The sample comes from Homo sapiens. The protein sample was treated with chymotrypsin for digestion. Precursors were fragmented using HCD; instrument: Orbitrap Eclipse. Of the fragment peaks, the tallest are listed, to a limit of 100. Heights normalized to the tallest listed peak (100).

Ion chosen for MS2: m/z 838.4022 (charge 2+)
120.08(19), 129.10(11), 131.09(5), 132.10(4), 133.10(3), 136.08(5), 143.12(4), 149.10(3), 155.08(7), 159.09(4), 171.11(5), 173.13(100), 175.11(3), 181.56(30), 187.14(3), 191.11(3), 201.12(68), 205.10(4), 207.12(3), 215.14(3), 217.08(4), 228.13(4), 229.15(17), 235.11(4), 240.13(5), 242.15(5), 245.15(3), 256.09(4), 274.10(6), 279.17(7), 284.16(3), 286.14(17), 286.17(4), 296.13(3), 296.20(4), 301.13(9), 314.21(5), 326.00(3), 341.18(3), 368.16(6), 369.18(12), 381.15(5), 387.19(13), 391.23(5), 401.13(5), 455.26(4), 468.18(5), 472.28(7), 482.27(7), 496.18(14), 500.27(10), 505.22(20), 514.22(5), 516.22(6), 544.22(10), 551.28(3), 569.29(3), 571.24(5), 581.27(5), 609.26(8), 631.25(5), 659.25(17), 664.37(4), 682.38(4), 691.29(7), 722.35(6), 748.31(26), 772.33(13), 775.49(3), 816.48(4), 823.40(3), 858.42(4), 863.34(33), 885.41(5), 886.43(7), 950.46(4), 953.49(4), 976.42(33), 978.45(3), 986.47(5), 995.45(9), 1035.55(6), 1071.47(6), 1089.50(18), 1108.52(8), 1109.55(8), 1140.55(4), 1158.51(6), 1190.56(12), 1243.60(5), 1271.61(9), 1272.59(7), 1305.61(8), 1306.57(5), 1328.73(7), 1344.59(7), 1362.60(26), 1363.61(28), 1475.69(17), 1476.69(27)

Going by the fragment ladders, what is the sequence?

The precursor m/z of 838.4022 at charge 2+ translates to a neutral mass of 1674.790 Da.

y-ion series, C-terminus onward, starting at 19.018 (water plus a proton):
y1 205.10: +186.08 = W
y2 368.16: +163.06 = Y
y3 505.22: +137.06 = H
y(n) 691.29: +186.07 = a gap, perhaps W, or A + D, or E + G
y(n) 748.31: +57.02 = G
y(n) 863.34: +115.03 = D
y(n) 976.42: +113.08 = L/I
y(n) 1089.50: +113.08 = L/I
y(n) 1190.56: +101.06 = T
y(n) 1362.60: +172.04 = a gap, perhaps D + G
y(n) 1475.69: +113.09 = L/I
Delta (MH+ - last y): 200.11 = a gap, perhaps L/I + S, or T + V

Series: b; read from: N-terminus; start: a proton (1.007):
b2 201.12: +200.11 = a gap, perhaps L/I + S, or T + V
b3 314.21: +113.09 = L/I

Partial sequence: [gap 200.11]L[gap 172.04]TLLDG[gap 186.07]HYW. L stands for leucine or isoleucine, which have the same mass.

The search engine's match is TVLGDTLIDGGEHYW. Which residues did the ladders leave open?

200.11 Da is TV, whose residues add up to 200.116.
172.04 Da is GD, whose residues add up to 172.048.
186.07 Da is GE, whose residues add up to 186.064.
The whole peptide comes to 1674.789 Da, against 1674.790 measured.

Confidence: 99%
Fragment matches: 173.13 [a2]; 201.12 [b2]; 976.42 [y8]; 863.34 [y7]; 1363.61 [y12 iso1]; 1476.69 [y13 iso1]; 748.31 [y6]; 1362.60 [y12]; 505.22 [y3]; 1089.50 [y9]; 286.14 [internal LGD]; 1475.69 [y13]; 387.19 [internal LGDT]; 1190.56 [y10]; 301.13 [internal HY]; 1344.59 [y12-H2O]; 691.29 [y5]; 368.16 [y2]; 314.21 [b3]; 381.15 [internal GGEH]; 136.08 [immonium Y]; 171.11 [internal LG]; 682.38 [b7-H2O]; 296.20 [b3-H2O]; 159.09 [immonium W]; 205.10 [y1]; 217.08 [internal DT]; 143.12 [internal LG-CO]; 215.14 [internal TL]; 569.29 [b6-H2O]; 187.14 [internal TL-CO]